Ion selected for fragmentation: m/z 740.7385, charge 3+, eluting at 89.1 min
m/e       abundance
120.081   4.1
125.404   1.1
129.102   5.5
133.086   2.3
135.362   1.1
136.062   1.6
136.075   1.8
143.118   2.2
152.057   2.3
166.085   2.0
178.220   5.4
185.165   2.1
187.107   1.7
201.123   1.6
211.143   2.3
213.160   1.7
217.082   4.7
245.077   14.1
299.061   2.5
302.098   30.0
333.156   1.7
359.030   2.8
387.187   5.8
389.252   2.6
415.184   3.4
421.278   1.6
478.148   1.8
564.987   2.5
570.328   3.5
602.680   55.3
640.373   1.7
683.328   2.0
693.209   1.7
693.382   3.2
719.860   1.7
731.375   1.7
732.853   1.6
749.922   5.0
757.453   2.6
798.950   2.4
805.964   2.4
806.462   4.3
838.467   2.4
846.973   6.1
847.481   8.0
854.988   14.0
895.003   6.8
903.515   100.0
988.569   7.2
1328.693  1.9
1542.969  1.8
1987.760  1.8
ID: DEGLPPILNALEVQGRETRL
Match probability: 0.90
Chemical formula: C96H162N28O32
Precursor error: +1.2 ppm
Bond coverage: 8 of 19
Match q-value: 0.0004
Protein match: ATP synthase F(1) complex subunit beta, mitochondrial (ATP5F1B, P06576)
Species: Homo sapiens
Order taken from the database: D1-E2, N9-E17, T18-L20
Annotation: 211.143 int(LP) | 217.082 a2 | 245.077 b2 | 302.098 b3 | 387.187 a4 | 389.252 y3 | 415.184 b4 | 421.278 int(LPPI) | 640.373 y17 3+ | 693.382 y12 2+ | 749.922 y13 2+ | 806.462 y14 2+ | 854.988 y15 2+ | 895.003 y16-NH3 2+ | 903.515 y16 2+ | 988.569 y18 2+

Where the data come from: The material is from Homo sapiens. The sample: extract: HLA-I bound peptides (immunoprecipitation). Digestion: none; peptides measured without protease treatment. Mass spectrometer Orbitrap Fusion Lumos, fragmentation HCD.